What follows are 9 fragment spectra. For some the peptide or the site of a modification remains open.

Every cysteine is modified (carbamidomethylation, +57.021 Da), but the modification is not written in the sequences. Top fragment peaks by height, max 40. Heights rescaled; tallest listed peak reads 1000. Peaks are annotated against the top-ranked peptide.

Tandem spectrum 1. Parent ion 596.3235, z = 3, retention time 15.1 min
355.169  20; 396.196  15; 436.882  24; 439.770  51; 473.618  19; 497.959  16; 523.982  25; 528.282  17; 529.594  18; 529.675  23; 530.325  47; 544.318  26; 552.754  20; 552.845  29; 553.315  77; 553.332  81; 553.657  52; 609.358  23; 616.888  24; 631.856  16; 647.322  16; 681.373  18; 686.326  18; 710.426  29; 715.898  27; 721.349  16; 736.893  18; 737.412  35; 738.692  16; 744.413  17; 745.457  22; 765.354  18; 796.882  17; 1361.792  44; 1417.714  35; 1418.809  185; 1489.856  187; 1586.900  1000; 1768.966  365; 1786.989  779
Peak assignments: y7^2+ (439.770), y11^2+ (681.373), y12 (1418.809), y14 (1586.900), y13-NH3^2+ (736.893)
Proposed sequence: EAPAGEKPEPVRTHLR, 90%
Modified residues: none; Calculated mass: 1785.9486 Da; Error: +0.1 ppm; Cleavages seen: 4 of 15; Order taken from the database: E1-A2, P3-A4, E6-E9, P10-R16

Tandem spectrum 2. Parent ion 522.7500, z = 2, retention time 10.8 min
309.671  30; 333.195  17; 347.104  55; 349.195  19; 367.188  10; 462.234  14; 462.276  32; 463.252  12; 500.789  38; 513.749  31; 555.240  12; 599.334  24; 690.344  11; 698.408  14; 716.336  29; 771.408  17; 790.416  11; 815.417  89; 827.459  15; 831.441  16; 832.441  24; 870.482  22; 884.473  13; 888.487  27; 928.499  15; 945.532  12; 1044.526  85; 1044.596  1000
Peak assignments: y3 (349.195), y4 (462.276), y5 (599.334), y6 (698.408), y7 (827.459), y8 (884.473), b3 (347.104), precursor-H2O^2+ (513.749)
Proposed sequence: CGEVHLSSR, 90%
Modified residues: only the fixed ones; Calculated mass: 1043.4818 Da; Error: +3.5 ppm; Cleavages seen: 6 of 8; Order taken from the database: S7-R9

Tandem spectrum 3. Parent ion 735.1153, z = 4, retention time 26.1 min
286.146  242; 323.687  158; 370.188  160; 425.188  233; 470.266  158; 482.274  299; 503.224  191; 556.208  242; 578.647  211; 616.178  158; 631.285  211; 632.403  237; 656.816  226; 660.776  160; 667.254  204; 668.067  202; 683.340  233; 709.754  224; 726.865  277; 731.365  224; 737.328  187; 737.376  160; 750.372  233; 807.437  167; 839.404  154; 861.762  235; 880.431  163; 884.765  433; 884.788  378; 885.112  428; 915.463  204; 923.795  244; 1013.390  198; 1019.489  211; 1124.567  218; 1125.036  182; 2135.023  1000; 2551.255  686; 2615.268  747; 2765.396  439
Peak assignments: y5^2+ (323.687), y17^2+ (1019.489), y18 (2135.023), y19^2+ (1124.567), y22 (2551.255), y23^3+ (884.765), y24 (2765.396), b5-H2O (470.266)
Proposed sequence: ATITTTTLPSHDETKTESTEFEKNQK, 60%

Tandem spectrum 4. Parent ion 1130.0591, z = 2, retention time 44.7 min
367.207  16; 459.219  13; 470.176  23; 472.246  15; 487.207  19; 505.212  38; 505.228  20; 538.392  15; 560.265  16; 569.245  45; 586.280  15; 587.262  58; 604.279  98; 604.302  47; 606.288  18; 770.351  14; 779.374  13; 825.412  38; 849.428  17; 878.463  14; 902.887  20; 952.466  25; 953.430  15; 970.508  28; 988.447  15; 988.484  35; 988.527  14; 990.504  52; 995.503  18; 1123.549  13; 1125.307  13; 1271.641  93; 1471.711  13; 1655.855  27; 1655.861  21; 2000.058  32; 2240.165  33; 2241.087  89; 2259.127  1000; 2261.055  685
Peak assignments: y8 (825.412), y16 (1655.855), b5 (505.212), b6 (604.279), b10 (988.484), b13 (1271.641), b8-H2O (770.351), precursor (2259.127)
Proposed sequence: QMSGTVPSSIPVSYGSFQGTTK, 60%

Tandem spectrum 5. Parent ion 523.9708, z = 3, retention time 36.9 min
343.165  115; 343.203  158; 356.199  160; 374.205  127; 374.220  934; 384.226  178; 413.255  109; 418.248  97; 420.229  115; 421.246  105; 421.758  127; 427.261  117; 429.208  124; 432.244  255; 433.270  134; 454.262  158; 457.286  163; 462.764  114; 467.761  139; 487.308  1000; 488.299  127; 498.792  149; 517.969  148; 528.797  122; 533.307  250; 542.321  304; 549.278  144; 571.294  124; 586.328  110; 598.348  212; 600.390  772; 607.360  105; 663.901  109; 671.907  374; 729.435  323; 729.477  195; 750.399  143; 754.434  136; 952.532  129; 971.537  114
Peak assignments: y4 (374.220), y5 (487.308), y6 (600.390), y7 (729.435), y9^2+ (457.286), y12^2+ (607.360), b5 (542.321), b8^2+ (421.246), y12-H2O^2+ (598.348), b9-H2O (952.532), b10-H2O^2+ (533.307), precursor-H2O^3+ (517.969), internal LAEL (427.261)
Proposed sequence: EVKGKDLAELIAAGR, 90%
Modified residues: none; Calculated mass: 1568.8886 Da; Error: +1.3 ppm; Cleavages seen: 7 of 14; Order taken from the database: E1-K3, G4-K5, L7-A8, A12-R15

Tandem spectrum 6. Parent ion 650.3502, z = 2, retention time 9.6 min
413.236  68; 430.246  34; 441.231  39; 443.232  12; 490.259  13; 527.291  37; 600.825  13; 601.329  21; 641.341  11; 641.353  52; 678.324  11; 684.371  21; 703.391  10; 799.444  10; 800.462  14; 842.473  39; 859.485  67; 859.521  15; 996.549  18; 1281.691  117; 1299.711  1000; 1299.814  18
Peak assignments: y8 (859.485), y8^2+ (430.246), y9 (996.549), y10^2+ (527.291), y11^2+ (600.825), b4 (441.231), y9-NH3^2+ (490.259), a4 (413.236), precursor-H2O^2+ (641.353), precursor (1299.711)
Proposed sequence: VFGHPASTATRR, 90%
Modified residues: none; Calculated mass: 1298.6844 Da; Error: +1.1 ppm; Cleavages seen: 4 of 11; Order taken from the database: P5-R12

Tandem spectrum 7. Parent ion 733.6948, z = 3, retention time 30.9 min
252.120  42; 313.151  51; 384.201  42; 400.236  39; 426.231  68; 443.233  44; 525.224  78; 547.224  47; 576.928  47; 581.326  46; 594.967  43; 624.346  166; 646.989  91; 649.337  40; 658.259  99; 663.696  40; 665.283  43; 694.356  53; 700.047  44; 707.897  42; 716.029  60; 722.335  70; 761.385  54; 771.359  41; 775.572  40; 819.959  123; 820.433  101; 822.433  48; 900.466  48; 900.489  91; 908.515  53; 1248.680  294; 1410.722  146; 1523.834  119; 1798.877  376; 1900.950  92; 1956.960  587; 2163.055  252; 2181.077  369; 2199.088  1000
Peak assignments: y4 (443.233), y7 (822.433), y12 (1410.722), y13 (1523.834), y15 (1798.877), y17 (1956.960), b6-H2O (658.259), internal PQS (313.151)
Proposed sequence: ELGTCDLYPQSLKHNPNGR, 90%
Modified residues: only the fixed ones; Calculated mass: 2198.0539 Da; Error: +4.0 ppm; Cleavages seen: 6 of 18; Order taken from the database: E1-L2, G3-T4, C5-D6, Y8-L12, K13-N15, P16-R19

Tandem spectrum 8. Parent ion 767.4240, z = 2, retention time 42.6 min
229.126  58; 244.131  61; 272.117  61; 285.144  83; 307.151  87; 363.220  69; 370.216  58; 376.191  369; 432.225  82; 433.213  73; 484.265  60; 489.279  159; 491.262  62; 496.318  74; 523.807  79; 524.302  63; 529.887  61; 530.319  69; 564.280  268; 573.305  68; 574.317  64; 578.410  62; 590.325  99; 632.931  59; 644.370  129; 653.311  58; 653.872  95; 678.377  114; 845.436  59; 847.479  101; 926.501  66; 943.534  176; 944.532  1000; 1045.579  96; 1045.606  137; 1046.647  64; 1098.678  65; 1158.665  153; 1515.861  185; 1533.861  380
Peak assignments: y2 (307.151), y4 (564.280), y7 (847.479), y8 (944.532), y9 (1045.579), y10 (1158.665), b3 (376.191), b4 (489.279), b5 (590.325), b10 (1098.678), y11-H2O^2+ (644.370)
Proposed sequence: EVFLTPAVLKECK, 90%
Modified residues: only the fixed ones; Calculated mass: 1532.8273 Da; Error: +4.0 ppm; Cleavages seen: 7 of 12; Order taken from the database: E1-F3, A7-L9, C12-K13

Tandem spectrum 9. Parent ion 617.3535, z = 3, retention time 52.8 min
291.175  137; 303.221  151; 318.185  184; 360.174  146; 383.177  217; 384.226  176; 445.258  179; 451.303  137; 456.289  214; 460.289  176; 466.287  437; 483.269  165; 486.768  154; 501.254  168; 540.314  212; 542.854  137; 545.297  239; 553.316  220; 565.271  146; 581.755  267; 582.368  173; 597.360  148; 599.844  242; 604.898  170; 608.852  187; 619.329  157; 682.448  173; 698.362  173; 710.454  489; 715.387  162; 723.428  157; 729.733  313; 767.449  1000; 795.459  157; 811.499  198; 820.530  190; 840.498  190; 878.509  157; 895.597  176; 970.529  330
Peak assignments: y2 (303.221), y3 (466.287), y4 (553.316), y6 (767.449), y6^2+ (384.226), b5 (597.360), b6 (710.454), b8 (970.529), a6 (682.448)
Proposed sequence: RVIMPLEMILTSYKR, 90%
Modified residues: none; Calculated mass: 1849.0318 Da; Error: +3.7 ppm; Cleavages seen: 7 of 14; Order taken from the database: R1-P5, E7-M8, L10-T11, K14-R15

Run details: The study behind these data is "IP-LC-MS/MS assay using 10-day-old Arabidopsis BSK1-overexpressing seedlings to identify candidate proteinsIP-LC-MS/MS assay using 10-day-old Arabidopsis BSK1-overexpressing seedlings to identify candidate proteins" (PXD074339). Biological source: Arabidopsis thaliana. Enzyme used for proteolysis: trypsin. Data were collected with CID fragmentation on timsTOF Pro.